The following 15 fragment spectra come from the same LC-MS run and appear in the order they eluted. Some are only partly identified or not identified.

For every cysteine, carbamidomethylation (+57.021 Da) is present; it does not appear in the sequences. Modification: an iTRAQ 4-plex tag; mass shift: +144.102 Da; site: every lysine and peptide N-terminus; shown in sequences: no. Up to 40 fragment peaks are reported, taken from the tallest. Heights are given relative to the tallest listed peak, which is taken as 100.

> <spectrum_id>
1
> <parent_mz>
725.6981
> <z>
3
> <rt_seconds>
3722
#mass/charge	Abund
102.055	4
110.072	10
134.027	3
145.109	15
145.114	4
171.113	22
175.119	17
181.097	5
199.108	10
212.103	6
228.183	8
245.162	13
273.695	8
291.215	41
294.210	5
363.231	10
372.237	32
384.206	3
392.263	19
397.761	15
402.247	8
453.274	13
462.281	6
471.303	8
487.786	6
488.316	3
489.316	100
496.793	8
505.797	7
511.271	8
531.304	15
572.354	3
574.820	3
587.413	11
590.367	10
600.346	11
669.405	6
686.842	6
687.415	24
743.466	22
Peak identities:
ion	m/z
cleaved tag	145.109
internal LG	171.113
internal PT-H2O	181.097
internal PT	199.108
internal NP	212.103
y3++	245.162
y1	291.215
b3++	294.210
b5-H3PO4++	372.237
y2	392.263
y3-H2O	471.303
y3	489.316
b7-H2O++	511.271
y4-H2O	572.354
b3	587.413
y4	590.367
y5-H2O	669.405
y5	687.415
b5-H3PO4	743.466
First choice: KLGSS[Phospho]PTSSCNPTPTK selected as M+1, probability 75%; or KLGS[Phospho]SPTSSCNPTPTK selected as M+1, probability 10%
Positional isomers that this scan does not fully resolve.

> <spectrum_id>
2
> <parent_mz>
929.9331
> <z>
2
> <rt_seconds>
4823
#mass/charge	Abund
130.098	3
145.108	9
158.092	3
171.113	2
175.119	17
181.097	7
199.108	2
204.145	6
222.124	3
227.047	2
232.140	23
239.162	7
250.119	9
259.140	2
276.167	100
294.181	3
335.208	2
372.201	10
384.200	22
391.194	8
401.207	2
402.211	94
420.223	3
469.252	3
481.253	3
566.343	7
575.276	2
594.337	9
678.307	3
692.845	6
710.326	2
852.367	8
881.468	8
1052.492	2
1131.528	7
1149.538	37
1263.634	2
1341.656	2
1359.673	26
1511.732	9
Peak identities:
ion	m/z
cleaved tag	145.108
y1-NH3	158.092
internal TP-CO	171.113
y1	175.119
internal TP-H2O	181.097
internal TP	199.108
a1	204.145
b1	232.140
y2-NH3	259.140
y2	276.167
y3	391.194
b3-H2O	402.211
b3	420.223
y6	678.307
y8	852.367
y11-H3PO4	1131.528
y13-H3PO4	1341.656
First choice: SSTPLPT[Phospho]VSSSAEN[Deamidated]TR, probability 35%

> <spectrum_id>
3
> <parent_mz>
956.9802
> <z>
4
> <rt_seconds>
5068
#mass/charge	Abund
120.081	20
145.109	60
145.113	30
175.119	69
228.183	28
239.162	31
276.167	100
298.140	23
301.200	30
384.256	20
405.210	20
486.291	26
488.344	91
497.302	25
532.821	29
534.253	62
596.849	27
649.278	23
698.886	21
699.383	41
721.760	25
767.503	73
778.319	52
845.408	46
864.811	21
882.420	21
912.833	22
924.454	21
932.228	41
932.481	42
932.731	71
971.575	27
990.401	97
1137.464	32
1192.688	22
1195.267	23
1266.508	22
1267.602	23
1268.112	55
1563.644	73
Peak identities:
ion	m/z
imm F	120.081
cleaved tag	145.109
y1	175.119
y2	276.167
internal PEA	298.140
b5-H3PO4++	384.256
y3	405.210
b2	488.344
b7-H3PO4++	497.302
b8-H3PO4++	532.821
y4	534.253
b9-H3PO4++	596.849
y5	649.278
internal PKEEA	699.383
b5-H3PO4	767.503
y6	778.319
y19+++	845.408
prec-H3PO4++++	932.228
prec-H3PO4++++ 13C	932.481
prec-H3PO4++++ 13C2	932.731
internal PKEEAK	971.575
y8	990.401
y9	1137.464
b9-H3PO4	1192.688
y10	1266.508
y19++	1267.602
y19++ 13C	1268.112
y13	1563.644
First choice: AKPLS[Phospho]PEAQPKEEAKPEAEFPDEDEETR selected as M+1, probability 99%

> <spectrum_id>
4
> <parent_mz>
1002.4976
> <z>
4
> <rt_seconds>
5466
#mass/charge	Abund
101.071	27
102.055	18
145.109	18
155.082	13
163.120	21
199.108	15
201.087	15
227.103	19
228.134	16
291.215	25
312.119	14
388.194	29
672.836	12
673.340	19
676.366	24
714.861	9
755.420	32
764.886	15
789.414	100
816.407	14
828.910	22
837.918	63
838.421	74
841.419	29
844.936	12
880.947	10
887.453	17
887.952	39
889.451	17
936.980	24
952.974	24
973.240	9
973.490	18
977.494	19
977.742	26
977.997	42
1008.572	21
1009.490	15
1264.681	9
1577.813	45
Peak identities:
ion	m/z
imm Q	101.071
imm E	102.055
cleaved tag	145.109
internal PG	155.082
internal EP-CO	199.108
internal EA	201.087
internal EP	227.103
internal QV	228.134
y1	291.215
b2	388.194
b9-H3PO4++	672.836
b9-H3PO4++ 13C	673.340
y11++	676.366
y5	755.420
y13++	789.414
b12-H3PO4++	837.918
b12-H3PO4++ 13C	838.421
y14-H2O++	844.936
y15-NH3++	880.947
b13-H3PO4++	887.453
b13-H3PO4++ 13C	887.952
y15++	889.451
b14-H3PO4++	936.980
prec-H3PO4++++	977.494
prec-H3PO4++++ 13C	977.742
prec-H3PO4++++ 13C2	977.997
y7	1008.572
y17-NH3++	1009.490
y10	1264.681
y13	1577.813
First choice: QDSNRS[Phospho]EKETTQVVQEAEPESGAQPRPGYFK selected as M+2, probability 40%; or QDS[Phospho]NRSEKETTQVVQEAEPESGAQPRPGYFK selected as M+2, probability 35%; or QDSNRSEKET[Phospho]TQVVQEAEPESGAQPRPGYFK selected as M+2, probability 5%
Positional isomers that this scan does not fully resolve.

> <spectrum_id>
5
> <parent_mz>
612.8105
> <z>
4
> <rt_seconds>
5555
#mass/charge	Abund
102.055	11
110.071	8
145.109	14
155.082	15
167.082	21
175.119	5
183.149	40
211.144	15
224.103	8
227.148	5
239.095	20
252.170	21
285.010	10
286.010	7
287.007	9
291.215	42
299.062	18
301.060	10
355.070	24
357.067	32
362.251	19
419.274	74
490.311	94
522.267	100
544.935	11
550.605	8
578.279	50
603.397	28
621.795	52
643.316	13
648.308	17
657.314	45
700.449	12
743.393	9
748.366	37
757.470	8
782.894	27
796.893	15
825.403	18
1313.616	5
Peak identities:
ion	m/z
imm E	102.055
cleaved tag	145.109
internal PG	155.082
internal PL-CO	183.149
internal PL	211.144
y1	291.215
y2	362.251
y3	419.274
y4	490.311
b9++	578.279
y5	603.397
b10++	621.795
b11-H2O++	648.308
b11++	657.314
y6	700.449
b5	743.393
b13-H3PO4++	748.366
y7	757.470
b14-H3PO4++	796.893
b15-H3PO4++	825.403
b11	1313.616
First choice: AENQRPAEDSALS[Phospho]PGPLAGAK selected as M+1, probability 99%

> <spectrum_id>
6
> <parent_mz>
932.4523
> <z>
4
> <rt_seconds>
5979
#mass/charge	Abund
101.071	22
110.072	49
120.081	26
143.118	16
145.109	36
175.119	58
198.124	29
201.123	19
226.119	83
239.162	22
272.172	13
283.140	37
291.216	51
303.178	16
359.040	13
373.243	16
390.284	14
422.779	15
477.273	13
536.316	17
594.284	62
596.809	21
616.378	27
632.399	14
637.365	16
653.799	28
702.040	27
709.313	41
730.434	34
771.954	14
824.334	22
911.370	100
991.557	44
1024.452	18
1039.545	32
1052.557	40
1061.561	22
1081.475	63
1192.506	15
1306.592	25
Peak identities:
ion	m/z
imm Q	101.071
imm F	120.081
cleaved tag	145.109
y1	175.119
internal PQ-CO	198.124
internal IS	201.123
internal PQ	226.119
internal PQG	283.140
b4++	373.243
b5++	422.779
y6	594.284
b3	632.399
y13++	653.799
y7	709.313
b9++	730.434
b10-H3PO4++	771.954
y8	824.334
y9	911.370
y10	1024.452
b15-H3PO4++	1061.561
y11	1081.475
y12-NH3	1192.506
y13	1306.592
First choice: SKQLVNNKDT[Phospho]TSFEDISPQGISDDSSTGSR selected as M+1, probability 50%; or SKQLVNNKDTTS[Phospho]FEDISPQGISDDSSTGSR selected as M+1, probability 20%; or SKQLVNNKDTT[Phospho]SFEDISPQGISDDSSTGSR selected as M+1, probability 15%; or SKQLVNNKDTTSFEDIS[Phospho]PQGISDDSSTGSR selected as M+1, probability 5%
Positional isomers that this scan does not fully resolve.

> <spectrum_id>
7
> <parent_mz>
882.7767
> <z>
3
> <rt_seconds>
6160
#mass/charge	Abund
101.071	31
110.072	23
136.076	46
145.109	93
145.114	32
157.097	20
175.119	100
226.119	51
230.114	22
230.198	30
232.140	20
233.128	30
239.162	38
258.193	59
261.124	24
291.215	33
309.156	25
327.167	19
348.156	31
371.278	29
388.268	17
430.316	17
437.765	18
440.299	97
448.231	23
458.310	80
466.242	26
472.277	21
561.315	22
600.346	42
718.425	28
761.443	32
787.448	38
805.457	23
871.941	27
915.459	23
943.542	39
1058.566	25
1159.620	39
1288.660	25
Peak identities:
ion	m/z
imm Q	101.071
imm Y	136.076
cleaved tag	145.109
y1	175.119
internal PQ	226.119
internal QT	230.114
a1	230.198
internal PY-CO	233.128
b1	258.193
internal PY	261.124
internal PQT-H2O	309.156
internal PQT	327.167
internal SPY	348.156
b2	371.278
a3	430.316
y6++	437.765
b3-H2O	440.299
b3	458.310
y7-H3PO4++	472.277
b5	718.425
y5	761.443
b6-H2O	787.448
b6	805.457
y14-H3PO4++	871.941
y15-H3PO4++	915.459
y7-H3PO4	943.542
y8-H3PO4	1058.566
y9-H3PO4	1159.620
y10-H3PO4	1288.660
First choice: LLSPYSPQTQETDS[Phospho]IGQKER selected as M+1, probability 98%

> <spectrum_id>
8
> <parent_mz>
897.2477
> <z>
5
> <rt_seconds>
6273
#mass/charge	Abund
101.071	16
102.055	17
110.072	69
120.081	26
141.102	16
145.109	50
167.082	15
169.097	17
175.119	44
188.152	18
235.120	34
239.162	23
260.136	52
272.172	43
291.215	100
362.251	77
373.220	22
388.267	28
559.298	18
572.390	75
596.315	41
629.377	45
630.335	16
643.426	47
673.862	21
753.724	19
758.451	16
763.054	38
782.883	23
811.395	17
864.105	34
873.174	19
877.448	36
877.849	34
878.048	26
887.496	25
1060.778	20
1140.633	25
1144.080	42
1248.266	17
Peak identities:
ion	m/z
imm Q	101.071
imm E	102.055
imm H	110.072
internal PA-CO	141.102
cleaved tag	145.109
internal PA	169.097
internal PH	235.120
b1	260.136
y1	291.215
y2	362.251
b2	373.220
b3	559.298
y4	572.390
b8++	596.315
b4	630.335
y5	643.426
y12-H3PO4++	673.862
y6	758.451
b18+++	763.054
y7	887.496
y10	1140.633
b18++	1144.080
First choice: DLWASKSDNEETLGRPAQPPNAGESPHS[Phospho]PGVEDAPIAK selected as M+2, probability 70%; or DLWASKSDNEETLGRPAQPPNAGES[Phospho]PHSPGVEDAPIAK selected as M+2, probability 20%
Positional isomers that this scan does not fully resolve.

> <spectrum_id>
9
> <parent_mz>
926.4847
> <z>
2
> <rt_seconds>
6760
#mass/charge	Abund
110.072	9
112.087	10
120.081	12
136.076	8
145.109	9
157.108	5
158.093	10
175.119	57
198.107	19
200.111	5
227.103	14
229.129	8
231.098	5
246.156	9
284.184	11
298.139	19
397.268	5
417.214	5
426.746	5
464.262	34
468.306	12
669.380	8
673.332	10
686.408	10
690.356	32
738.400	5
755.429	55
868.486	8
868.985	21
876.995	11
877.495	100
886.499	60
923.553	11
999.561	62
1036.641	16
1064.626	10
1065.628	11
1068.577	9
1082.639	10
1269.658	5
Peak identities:
ion	m/z
imm R-NH3	112.087
imm F	120.081
cleaved tag	145.109
y1-H2O	157.108
y1-NH3	158.093
y1	175.119
internal PQ[Deamidated]	227.103
y2-NH3	229.129
y2	246.156
internal PQ[Deamidated]A	298.139
b2-NH3	397.268
b7-H3PO4++	426.746
y4	464.262
b3-NH3	468.306
b5-NH3	669.380
y6-NH3	673.332
b5	686.408
y6	690.356
b6-H3PO4	755.429
prec-H3PO4++	877.495
y9	999.561
b9-H3PO4	1064.626
b9-H3PO4 13C	1065.628
y10-H3PO4	1068.577
y12-H3PO4	1269.658
First choice: RLASNS[Phospho]PVLPQ[Deamidated]AFAR, probability 90%

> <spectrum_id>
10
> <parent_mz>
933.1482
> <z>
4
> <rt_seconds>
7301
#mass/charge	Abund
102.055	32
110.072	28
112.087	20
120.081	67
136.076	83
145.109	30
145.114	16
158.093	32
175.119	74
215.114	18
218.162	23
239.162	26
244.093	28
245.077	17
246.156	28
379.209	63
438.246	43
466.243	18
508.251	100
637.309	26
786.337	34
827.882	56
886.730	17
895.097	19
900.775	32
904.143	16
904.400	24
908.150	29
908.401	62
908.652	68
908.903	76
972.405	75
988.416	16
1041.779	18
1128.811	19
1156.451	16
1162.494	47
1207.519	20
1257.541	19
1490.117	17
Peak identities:
ion	m/z
imm E	102.055
imm R-NH3	112.087
imm F	120.081
imm Y	136.076
cleaved tag	145.109
y1-NH3	158.093
y1	175.119
y2-NH3	215.114
a1	218.162
internal NE	244.093
internal DE	245.077
b1	246.156
y3	379.209
a3	438.246
b3	466.243
y4	508.251
b6	637.309
y6	786.337
b14++	827.882
prec-H3PO4++++	908.150
prec-H3PO4++++ 13C	908.401
prec-H3PO4++++ 13C2	908.652
prec-H3PO4++++ 13C3	908.903
y8	972.405
y16-H3PO4++	988.416
y10-H3PO4	1156.451
First choice: TGYGGGFNERENVEYIEREES[Phospho]DGEYDEFGR selected as M+2, probability 90%

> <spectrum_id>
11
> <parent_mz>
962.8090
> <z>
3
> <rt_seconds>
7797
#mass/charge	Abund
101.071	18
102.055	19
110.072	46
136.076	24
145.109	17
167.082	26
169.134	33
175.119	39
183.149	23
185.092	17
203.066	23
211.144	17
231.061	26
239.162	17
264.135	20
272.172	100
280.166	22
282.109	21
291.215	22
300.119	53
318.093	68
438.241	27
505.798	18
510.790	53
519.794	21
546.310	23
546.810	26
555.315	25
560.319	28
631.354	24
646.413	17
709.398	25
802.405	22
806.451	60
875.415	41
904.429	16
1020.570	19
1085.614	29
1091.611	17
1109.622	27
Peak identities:
ion	m/z
imm Q	101.071
cleaved tag	145.109
internal PS-H2O	167.082
y1	175.119
internal PL-CO	183.149
internal PS	185.092
internal SD	203.066
internal PL	211.144
y2	272.172
internal PSD-H2O	282.109
internal PSD	300.119
b7-H2O++	510.790
b7++	519.794
b8-H2O++	546.310
b8-H2O++ 13C	546.810
b8++	555.315
b3	646.413
y7-H3PO4	709.398
y8-H3PO4	806.451
y8	904.429
b7-H2O	1020.570
b8-H2O	1091.611
b8	1109.622
First choice: KTQFSGTAPVPSDPLS[Phospho]PPLSAS[Phospho]PR selected as M+1, probability 55%; or KTQFSGTAPVPS[Phospho]DPLSPPLSAS[Phospho]PR selected as M+1, probability 15%; or KTQFSGTAPVPSDPLS[Phospho]PPLS[Phospho]ASPR selected as M+1, probability 10%
Positional isomers that this scan does not fully resolve.

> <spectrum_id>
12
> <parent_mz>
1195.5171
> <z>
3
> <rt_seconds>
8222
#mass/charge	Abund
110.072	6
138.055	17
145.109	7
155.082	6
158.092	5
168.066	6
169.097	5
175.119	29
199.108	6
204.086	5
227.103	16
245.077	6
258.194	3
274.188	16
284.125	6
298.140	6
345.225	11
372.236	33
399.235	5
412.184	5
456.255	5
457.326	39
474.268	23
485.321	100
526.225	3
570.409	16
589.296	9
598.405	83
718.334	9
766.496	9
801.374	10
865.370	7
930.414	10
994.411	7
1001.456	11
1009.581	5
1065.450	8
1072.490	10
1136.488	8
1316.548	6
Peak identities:
ion	m/z
cleaved tag	145.109
internal GP	155.082
y1-NH3	158.092
internal PA	169.097
y1	175.119
internal PE-CO	199.108
internal PE	227.103
internal DE	245.077
b1	258.194
y2	274.188
internal GPE	284.125
internal PEA	298.140
y3	345.225
b3	372.236
internal PAGGE	412.184
y4-H2O	456.255
a4	457.326
y4	474.268
b4	485.321
internal PAGGEN	526.225
a5	570.409
y5	589.296
b5	598.405
y6	718.334
b7	766.496
y7-CH4SO	801.374
y7	865.370
y8-CH4SO	930.414
y8	994.411
y9-CH4SO	1001.456
b10	1009.581
y9	1065.450
y10-CH4SO	1072.490
y10	1136.488
First choice: LGGLLPAGGENGPEATDVS[Phospho]DEDEAAEM[Oxidation]EDEAVR selected as M+1, probability 45%; or LGGLLPAGGENGPEAT[Phospho]DVSDEDEAAEM[Oxidation]EDEAVR selected as M+1, probability 30%; or LGGLLPAGGEN[Deamidated]GPEAT[Phospho]DVSDEDEAAEM[Oxidation]EDEAVR, probability 25%

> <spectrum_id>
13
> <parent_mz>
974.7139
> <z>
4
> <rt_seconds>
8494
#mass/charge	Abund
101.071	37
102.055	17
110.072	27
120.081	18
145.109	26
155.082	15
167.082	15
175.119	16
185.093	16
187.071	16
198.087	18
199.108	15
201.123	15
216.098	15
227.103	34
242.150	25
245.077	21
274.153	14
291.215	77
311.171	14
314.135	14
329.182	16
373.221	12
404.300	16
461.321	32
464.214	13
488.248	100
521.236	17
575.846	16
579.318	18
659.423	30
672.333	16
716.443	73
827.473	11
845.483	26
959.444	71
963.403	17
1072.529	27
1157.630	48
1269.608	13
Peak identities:
ion	m/z
imm Q	101.071
imm E	102.055
cleaved tag	145.109
internal GP	155.082
internal PS-H2O	167.082
internal PS	185.093
internal GE	187.071
internal SQ-H2O	198.087
internal PT	199.108
internal SL	201.123
internal SQ	216.098
internal PE	227.103
internal LQ	242.150
b1	274.153
y1	291.215
internal PES	314.135
b2	373.221
y2	404.300
y3	461.321
b3	488.248
y10++	579.318
y5	659.423
b5	672.333
y6	716.443
y7-H2O	827.473
y7	845.483
b8	959.444
b9	1072.529
y10	1157.630
b11-H3PO4	1269.608
First choice: EVDPSTGELQS[Phospho]LQMPESEGPSSLDPSQEGPTGLK selected as M+1, probability 35%; or EVDPSTGELQSLQMPES[Phospho]EGPSSLDPSQEGPTGLK selected as M+1, probability 20%; or EVDPSTGELQSLQMPESEGPS[Phospho]SLDPSQEGPTGLK selected as M+1, probability 15%; or EVDPSTGELQSLQMPESEGPSS[Phospho]LDPSQEGPTGLK selected as M+1, probability 15%
Positional isomers that this scan does not fully resolve.

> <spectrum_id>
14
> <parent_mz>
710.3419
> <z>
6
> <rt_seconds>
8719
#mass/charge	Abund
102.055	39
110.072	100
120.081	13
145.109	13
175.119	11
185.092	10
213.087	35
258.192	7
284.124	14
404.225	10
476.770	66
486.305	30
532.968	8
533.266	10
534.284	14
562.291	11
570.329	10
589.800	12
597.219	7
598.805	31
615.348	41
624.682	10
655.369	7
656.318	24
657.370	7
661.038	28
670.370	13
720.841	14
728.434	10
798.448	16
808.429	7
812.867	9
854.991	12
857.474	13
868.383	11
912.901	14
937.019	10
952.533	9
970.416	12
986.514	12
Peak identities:
ion	m/z
imm E	102.055
imm H	110.072
imm F	120.081
cleaved tag	145.109
y1	175.119
internal PD-CO	185.092
internal PD	213.087
b1	258.192
internal PDA	284.124
y3	404.225
y6++	476.770
b3	486.305
y4	533.266
y7++	534.284
b8++	562.291
b12+++	570.329
y8-H2O++	589.800
y8++	598.805
b4	615.348
b13+++	624.682
y9++	656.318
b14+++	670.370
y10++	720.841
b5	728.434
b11++	798.448
y12-H3PO4++	812.867
b12++	854.991
b6	857.474
y14-H3PO4++	912.901
y6	952.533
y15-H3PO4++	970.416
b7	986.514
First choice: ILDEIEEHSIKIYHLPDAES[Phospho]DEDEDFKEQTR selected as M+1, probability 98%

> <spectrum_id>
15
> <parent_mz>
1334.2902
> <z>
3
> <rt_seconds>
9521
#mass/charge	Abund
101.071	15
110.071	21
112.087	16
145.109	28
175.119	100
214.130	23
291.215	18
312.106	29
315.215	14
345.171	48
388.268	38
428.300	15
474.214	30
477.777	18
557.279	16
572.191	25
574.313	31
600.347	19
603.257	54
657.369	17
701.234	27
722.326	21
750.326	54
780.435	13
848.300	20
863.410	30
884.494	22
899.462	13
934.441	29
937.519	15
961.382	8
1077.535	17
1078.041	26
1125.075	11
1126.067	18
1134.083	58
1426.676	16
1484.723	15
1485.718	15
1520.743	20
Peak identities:
ion	m/z
imm Q	101.071
imm R-NH3	112.087
cleaved tag	145.109
y1	175.119
internal GR	214.130
b1	312.106
b2-H3PO4	345.171
b3-H3PO4	474.214
y9++	477.777
y5-NH3	557.279
b3	572.191
y5	574.313
b4-H3PO4	603.257
b4	701.234
b5-H3PO4	750.326
b5	848.300
b6-H3PO4	863.410
y17++	899.462
b7-H3PO4	934.441
y9-NH3	937.519
b6	961.382
y20++	1077.535
y20++ 13C	1078.041
y21-H2O++	1125.075
y21++	1134.083
y27-NH3++	1426.676
y28++	1484.723
First choice: S[Phospho]MEEFLAVQGSSQDLPMQANLSQSNEGPLLAGRDR selected as M+1, probability 60%; or S[Phospho]MEEFLAVQ[Deamidated]GSSQDLPMQANLSQSNEGPLLAGRDR, probability 15%; or S[Phospho]MEEFLAVQGSSQ[Deamidated]DLPMQANLSQSNEGPLLAGRDR, probability 10%
A deamidated peptide is hard to tell from a heavier isotope of the unmodified one.

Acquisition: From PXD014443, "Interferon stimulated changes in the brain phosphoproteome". Sample species: Mus musculus. The study asks how type I interferon (IFN-α) changes protein phosphorylation in the brain. Primary mouse microglia and astrocytes were treated with IFN-α for 0, 5, 15 and 30 min, and cerebella of transgenic GIFN39 mice with brain-targeted IFN-α production were compared with wild-type mice. Conditions were multiplexed with isobaric labels, and peptides were split into phospho-enriched and non-phosphorylated populations with HILIC fractionation. Conditions of this sample: material: primary astrocytes; extract: singly phosphorylated peptides; fraction: 2. Proteolysis: trypsin. Instrument: Q Exactive.